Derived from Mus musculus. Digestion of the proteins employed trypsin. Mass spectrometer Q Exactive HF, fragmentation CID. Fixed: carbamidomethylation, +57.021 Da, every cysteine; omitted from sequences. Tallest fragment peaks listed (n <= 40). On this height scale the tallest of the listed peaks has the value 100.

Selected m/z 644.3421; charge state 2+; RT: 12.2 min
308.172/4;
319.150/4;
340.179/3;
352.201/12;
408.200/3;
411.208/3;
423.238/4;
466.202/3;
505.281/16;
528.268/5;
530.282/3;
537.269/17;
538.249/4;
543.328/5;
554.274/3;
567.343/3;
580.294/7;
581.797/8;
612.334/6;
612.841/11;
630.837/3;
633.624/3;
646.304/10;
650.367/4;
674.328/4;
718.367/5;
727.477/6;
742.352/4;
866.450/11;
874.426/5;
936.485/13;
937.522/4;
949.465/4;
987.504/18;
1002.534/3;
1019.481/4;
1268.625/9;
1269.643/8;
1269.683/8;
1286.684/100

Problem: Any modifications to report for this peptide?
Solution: Yes, the peptide has oxidation on M9.

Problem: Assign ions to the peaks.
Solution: 537.269 y4, 936.485 y8, 352.201 b3, 423.238 b4, 650.367 b6, 866.450 b8, 528.268 y9-H2O++

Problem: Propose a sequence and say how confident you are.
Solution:
1) TLHAQVTDM[+15.9949]KK [0.99]

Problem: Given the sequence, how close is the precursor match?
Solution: The m/z should be 644.3399 in theory, so the error is +3.4 ppm.

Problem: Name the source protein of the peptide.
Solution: Myosin-9 (Myh9, Q8VDD5), residues 1361 to 1371.

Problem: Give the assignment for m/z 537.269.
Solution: That's y4 at m/z 537.269, in other words the last 4 residues (DMKK), charge 1+.

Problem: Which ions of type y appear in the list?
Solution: y4 and y8.